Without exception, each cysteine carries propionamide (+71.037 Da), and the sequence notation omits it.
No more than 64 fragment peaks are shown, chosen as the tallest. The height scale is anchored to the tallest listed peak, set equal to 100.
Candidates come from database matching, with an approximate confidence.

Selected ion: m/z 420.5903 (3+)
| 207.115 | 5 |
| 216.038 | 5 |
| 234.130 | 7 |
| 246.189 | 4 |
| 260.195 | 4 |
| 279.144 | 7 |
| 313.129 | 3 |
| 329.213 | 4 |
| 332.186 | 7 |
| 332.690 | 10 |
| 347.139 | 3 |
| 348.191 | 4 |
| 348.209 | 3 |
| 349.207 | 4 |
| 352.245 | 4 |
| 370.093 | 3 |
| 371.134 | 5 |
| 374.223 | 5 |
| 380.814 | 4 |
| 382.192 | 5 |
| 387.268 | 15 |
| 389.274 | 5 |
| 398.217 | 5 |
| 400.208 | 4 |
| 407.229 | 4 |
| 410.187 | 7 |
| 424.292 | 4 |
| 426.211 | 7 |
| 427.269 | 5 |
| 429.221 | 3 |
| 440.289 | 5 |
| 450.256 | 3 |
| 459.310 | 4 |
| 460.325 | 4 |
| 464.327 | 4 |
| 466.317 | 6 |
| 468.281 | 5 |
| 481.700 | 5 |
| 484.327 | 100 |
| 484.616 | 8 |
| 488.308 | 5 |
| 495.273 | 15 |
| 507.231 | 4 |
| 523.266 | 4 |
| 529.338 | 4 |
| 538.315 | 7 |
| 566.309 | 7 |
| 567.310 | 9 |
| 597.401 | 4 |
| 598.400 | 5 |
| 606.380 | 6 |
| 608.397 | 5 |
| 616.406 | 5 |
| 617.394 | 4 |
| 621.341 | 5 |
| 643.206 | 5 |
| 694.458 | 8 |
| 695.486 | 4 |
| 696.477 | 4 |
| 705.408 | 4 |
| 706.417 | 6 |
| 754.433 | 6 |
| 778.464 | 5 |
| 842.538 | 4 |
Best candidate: APLHFPIPVIR (fairly confident)
Theoretical neutral mass: 1258.7550 Da; Share of listed intensity explained: 40%; Bonds covered: 4 of 10; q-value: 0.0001; Source protein: Autophagy-related protein 2 homolog B (ATG2B, Q96BY7); Residues: 1537-1547; Measured neutral mass: 1258.749 Da
Ions assigned:
387.268 → y3
484.327 → y4
597.401 → y5
694.458 → y6
566.309 → b5
332.186 → b6++
538.315 → a5
398.217 → int. LHF
495.273 → int. PLHF
705.408 → int. PLHFPI

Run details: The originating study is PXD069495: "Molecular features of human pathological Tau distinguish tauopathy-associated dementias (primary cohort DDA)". Origin (species): Homo sapiens. Experimental condition: material: cerebral cortex; clinical group: chronic traumatic encephalopathy; extract: sarkosyl-insoluble fraction. Proteins were subjected to digestion with trypsin. Measurements were performed with timsTOF Pro as the instrument.